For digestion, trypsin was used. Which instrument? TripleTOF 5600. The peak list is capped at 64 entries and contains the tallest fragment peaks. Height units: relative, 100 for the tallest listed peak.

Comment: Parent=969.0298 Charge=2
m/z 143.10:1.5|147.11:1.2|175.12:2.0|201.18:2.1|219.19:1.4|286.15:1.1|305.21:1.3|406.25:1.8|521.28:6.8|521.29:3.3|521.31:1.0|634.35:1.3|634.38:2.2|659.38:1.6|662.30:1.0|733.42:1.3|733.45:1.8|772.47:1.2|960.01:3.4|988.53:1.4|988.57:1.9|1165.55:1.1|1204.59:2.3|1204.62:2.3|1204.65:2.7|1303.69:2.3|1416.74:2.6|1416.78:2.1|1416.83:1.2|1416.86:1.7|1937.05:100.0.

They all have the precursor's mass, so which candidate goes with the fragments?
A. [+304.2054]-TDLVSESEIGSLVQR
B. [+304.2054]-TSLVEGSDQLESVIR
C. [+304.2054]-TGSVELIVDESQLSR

A. The counts of b and y ions that match are 11 for A, 2 for B and 2 for C.

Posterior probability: 0.99
Labelled peaks:
mz,ion
175.12,y1
659.38,y6
772.47,y7
988.53,y9
1204.62,y11
1303.69,y12
1416.78,y13
406.25,b1
521.29,b2
634.38,b3
733.45,b4
286.15,y2-NH3
960.01,parent-H2O++
1937.05,parent
305.21,whole tag